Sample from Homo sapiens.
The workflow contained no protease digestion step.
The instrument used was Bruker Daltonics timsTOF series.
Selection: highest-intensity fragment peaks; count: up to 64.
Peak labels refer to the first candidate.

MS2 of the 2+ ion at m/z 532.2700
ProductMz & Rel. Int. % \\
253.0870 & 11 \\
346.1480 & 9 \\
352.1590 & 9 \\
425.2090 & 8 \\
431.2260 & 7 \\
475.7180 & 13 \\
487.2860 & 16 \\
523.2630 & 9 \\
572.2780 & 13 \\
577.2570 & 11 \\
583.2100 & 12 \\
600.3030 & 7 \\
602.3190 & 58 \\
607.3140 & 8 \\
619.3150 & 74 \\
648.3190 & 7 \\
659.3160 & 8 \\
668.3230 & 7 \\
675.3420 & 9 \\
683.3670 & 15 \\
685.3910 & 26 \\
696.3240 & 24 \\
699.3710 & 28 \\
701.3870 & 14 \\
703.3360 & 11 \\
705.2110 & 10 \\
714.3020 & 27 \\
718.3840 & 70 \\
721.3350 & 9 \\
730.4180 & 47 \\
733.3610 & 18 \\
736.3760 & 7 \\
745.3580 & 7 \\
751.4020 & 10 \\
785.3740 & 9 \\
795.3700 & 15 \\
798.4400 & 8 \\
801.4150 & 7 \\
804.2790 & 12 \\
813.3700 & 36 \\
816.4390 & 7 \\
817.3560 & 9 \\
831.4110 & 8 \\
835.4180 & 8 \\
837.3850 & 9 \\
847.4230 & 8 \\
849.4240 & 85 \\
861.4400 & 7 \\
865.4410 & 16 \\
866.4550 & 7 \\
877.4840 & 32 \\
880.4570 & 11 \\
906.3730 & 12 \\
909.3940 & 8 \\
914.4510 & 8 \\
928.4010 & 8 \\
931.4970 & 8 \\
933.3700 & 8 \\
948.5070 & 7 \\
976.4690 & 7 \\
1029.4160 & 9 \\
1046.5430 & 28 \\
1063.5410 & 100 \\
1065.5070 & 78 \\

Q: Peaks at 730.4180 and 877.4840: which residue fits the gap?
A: A residue mass of 147.0684, that of phenylalanine (F), matches the observed gap of 147.0660.

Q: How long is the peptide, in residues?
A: 9 residues in total.

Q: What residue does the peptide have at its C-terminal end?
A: R, arginine.

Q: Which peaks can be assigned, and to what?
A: 487.2860 -> y4, 602.3190 -> y5, 730.4180 -> y6, 877.4840 -> y7, 948.5070 -> y8, 577.2570 -> b5, 931.4970 -> y8-NH3, 523.2630 -> precursor-H2O++, 1063.5410 -> precursor

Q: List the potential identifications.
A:
#1 DAFKDALQR (90%)

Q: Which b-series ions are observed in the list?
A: b5.